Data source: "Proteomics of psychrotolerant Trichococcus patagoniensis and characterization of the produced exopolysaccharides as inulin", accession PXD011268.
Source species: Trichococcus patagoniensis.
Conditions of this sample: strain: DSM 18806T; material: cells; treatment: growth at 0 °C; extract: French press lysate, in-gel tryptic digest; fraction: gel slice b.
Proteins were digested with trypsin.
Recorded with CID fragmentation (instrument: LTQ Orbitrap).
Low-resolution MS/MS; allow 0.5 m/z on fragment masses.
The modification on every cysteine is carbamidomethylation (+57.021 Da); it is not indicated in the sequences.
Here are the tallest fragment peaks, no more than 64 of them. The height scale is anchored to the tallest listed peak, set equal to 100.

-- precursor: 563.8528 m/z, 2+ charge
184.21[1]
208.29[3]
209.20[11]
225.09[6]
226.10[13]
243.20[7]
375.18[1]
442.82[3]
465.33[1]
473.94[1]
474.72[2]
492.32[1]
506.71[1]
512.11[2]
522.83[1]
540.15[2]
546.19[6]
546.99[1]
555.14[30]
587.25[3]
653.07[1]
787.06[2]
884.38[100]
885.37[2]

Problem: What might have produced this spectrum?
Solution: NKPTVLVLSR (prob. 99%)

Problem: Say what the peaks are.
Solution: 587.25 is y5, 884.38 is y8, 442.82 is y8++, 243.20 is b2, 540.15 is b5, 225.09 is b2-H2O, 226.10 is b2-NH3, 555.14 is prec-H2O++, 885.37 is y8 iso1

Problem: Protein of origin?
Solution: Transketolase (C8U37_11147, A0A2T5IJH5), residues 511 to 520.

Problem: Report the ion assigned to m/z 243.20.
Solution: For m/z 243.20, the assignment is b2: the first 2 residues (NK), charge 1+.